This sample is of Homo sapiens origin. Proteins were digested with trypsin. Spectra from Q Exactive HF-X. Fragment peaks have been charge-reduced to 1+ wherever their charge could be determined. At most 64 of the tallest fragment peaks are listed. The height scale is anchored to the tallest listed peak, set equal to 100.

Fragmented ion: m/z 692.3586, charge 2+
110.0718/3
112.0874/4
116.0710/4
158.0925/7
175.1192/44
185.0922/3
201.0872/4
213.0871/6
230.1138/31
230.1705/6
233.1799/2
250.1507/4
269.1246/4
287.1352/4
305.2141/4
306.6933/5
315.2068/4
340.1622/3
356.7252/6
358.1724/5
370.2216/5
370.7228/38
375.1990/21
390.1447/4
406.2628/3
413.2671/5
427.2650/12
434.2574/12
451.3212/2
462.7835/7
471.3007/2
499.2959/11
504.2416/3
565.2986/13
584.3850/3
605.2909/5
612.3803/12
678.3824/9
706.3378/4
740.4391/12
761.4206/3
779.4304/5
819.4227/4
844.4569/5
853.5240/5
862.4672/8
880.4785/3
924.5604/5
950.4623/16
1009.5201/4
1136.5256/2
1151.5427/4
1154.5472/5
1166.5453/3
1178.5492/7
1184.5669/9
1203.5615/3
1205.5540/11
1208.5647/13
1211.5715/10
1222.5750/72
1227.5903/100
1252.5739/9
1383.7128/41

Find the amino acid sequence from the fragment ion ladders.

At charge 2+, a precursor m/z of 692.3586 gives a neutral mass of 1382.703 Da.

y-ion ladder, read starting at the C-terminus, from H2O plus a proton (19.018):
y1 175.1192: +156.1014 = R
y3 375.1990: +200.0798 = possibly A + E, or C + P (order not shown)
y4 504.2416: +129.0426 = possibly E
y5 605.2909: +101.0493 = T
y6 706.3378: +101.0469 = T
y7 819.4227: +113.0849 = L/I
y8 950.4623: +131.0396 = M
Delta (MH+ - last y): 433.25 = E with the terminal +304.21

b ions: N-terminus first, starting mass one proton (1.007):
b1 434.2574: +433.2501 = E with the terminal +304.21
b2 565.2986: +131.0412 = M
b3 678.3824: +113.0838 = L/I
b4 779.4304: +101.0480 = T
b5 880.4785: +101.0481 = T
b6 1009.5201: +129.0416 = possibly E
Delta mass, final b ion to full peptide (MH+ minus water): 356.18 = a gap, not read here

The steps fix [TMTpro]-EMLTT(129.0416 Da)(200.0798 Da)R, where a mass stands for residues that they leave open. L is written for L/I.

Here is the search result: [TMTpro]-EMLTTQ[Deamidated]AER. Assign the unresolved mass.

- Q[Deamidated]: calculated 129.043, observed 129.0416
- AE: calculated 200.080, observed 200.0798
The peptide's calculated mass is 1382.704 Da.

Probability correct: 99%
Peak identities:
112.0874  immonium R-NH3
158.0925  y(1)-NH3
175.1192  y(1)
287.1352  y(2)-NH3
305.2141  cleaved tag
358.1724  y(3)-NH3
375.1990  y(3)
406.2628  a(1)
434.2574  b(1)
504.2416  y(4)
565.2986  b(2)
605.2909  y(5)
678.3824  b(3)
706.3378  y(6)
761.4206  b(4)-H2O
779.4304  b(4)
819.4227  y(7)
862.4672  b(5)-H2O
880.4785  b(5)
950.4623  y(8)
1009.5201  b(6)
1383.7128  p